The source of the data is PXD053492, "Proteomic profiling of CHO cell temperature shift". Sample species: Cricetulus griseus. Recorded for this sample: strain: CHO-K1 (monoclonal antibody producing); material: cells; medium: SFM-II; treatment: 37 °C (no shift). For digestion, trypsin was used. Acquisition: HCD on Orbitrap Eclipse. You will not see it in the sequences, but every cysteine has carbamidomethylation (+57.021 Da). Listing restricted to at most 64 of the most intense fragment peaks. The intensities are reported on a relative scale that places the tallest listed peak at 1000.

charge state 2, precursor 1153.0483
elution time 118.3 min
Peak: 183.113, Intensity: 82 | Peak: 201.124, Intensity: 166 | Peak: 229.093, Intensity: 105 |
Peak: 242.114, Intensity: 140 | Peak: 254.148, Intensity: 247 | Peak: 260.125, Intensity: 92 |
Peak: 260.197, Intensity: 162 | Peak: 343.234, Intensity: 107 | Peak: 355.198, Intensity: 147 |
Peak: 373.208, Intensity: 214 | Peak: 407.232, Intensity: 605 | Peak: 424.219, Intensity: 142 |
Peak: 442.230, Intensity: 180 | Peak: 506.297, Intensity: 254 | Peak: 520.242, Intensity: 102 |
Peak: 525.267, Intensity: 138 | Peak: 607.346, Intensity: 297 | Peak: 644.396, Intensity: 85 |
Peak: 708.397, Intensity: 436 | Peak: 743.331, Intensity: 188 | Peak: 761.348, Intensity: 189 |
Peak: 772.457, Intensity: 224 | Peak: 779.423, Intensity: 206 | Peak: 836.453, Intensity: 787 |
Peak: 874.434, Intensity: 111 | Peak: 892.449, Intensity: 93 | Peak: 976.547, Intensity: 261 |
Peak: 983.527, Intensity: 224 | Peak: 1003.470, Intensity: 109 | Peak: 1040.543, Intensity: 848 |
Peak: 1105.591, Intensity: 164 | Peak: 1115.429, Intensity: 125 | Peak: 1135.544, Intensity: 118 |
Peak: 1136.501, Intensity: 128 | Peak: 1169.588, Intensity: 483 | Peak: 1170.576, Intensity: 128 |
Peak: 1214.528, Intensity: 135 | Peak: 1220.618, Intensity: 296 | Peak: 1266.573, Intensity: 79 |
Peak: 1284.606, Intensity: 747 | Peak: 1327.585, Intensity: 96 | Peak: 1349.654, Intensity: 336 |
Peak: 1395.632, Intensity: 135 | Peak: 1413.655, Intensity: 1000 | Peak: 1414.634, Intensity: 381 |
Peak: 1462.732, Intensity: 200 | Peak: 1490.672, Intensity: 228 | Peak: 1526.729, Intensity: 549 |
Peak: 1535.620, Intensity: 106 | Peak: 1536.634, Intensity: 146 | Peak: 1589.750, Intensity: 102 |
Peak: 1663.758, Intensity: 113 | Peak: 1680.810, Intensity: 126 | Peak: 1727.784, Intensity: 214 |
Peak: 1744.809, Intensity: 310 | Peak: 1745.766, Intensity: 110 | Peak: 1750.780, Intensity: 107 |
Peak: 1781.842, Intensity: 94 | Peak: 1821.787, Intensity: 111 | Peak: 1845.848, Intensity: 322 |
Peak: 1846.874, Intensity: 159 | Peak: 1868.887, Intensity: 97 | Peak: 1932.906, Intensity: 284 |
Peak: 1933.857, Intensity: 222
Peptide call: LSATSTW(+31.99)LEDEGFGATTVM(+15.99)LK (strong, 90%)
Mods: dioxidation on W7 and oxidation on M19 | Elemental formula: C100H157N23O37S | Calculated monoisotopic mass: 2304.0831 Da | Error: -0.5 ppm | Explained intensity: 79% | Cleavages seen: 17 of 20 | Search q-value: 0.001
Annotated peaks:
183.113 → b2-H2O+
201.124 → b2+
242.114 → int. SAT-H2O
254.148 → b3-H2O+
260.125 → int. SAT
260.197 → y2+
343.234 → y3-CH4SO+
355.198 → b4-H2O+
373.208 → b4+
407.232 → y3+
442.230 → b5-H2O+
506.297 → y4+
520.242 → int. STW(+31.99)L
607.346 → y5+
644.396 → y6-CH4SO+
708.397 → y6+
761.348 → b7-H2O+
772.457 → y8-CH4SO+
779.423 → y7+
836.453 → y8+
874.434 → b8-H2O+
892.449 → b8+
976.547 → y10-CH4SO+
983.527 → y9+
1003.470 → b9-H2O+
1040.543 → y10+
1105.591 → y11-CH4SO+
1136.501 → b10+
1169.588 → y11+
1220.618 → y12-CH4SO+
1284.606 → y12+
1349.654 → y13-CH4SO+
1395.632 → y13-H2O+
1413.655 → y13+
1462.732 → y14-CH4SO+
1526.729 → y14+
1680.810 → y15-CH4SO+
1727.784 → y15-NH3+
1744.809 → y15+
1845.848 → y16+
1868.887 → y17-CH4SO+
1932.906 → y17+